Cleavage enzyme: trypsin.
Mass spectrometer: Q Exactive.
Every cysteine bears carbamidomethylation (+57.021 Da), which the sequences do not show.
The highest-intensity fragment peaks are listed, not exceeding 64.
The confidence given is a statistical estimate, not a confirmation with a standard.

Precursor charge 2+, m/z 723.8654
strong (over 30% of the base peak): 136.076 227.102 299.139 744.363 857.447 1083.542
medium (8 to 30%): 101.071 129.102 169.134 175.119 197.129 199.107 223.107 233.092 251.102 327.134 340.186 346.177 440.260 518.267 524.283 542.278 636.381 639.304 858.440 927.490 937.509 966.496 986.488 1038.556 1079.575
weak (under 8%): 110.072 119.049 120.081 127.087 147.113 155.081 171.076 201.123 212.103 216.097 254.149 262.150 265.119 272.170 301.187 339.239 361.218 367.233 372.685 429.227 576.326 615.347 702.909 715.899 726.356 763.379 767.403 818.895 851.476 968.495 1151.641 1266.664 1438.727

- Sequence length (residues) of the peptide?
  Number of residues: 13.

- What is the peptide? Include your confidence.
  YSLPELPEGQGTR
Estimated confidence: 99%

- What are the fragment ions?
  - imm Q, 101.07
- imm Y, 136.08
- y1, 175.12
- int PE-CO, 199.11
- int SL, 201.12
- a2, 223.11
- int PE, 227.10
- b2-H2O, 233.09
- b2, 251.10
- int LPE, 340.19
- b3-H2O, 346.18
- y7 2+, 372.69
- y8 2+, 429.23
- y5, 518.27
- y10 2+, 542.28
- y7-H2O, 726.36
- y7, 744.36
- y8, 857.45
- b9, 986.49
- y10, 1083.54
Likely also present: YYTSQSGDDLTGLKDYVSR (3+), giving y2 262.15, b2 327.13, y3 361.22, y4 524.28, y6 767.40, y8 937.51, y9 1038.56, y10 1151.64, y11 1266.66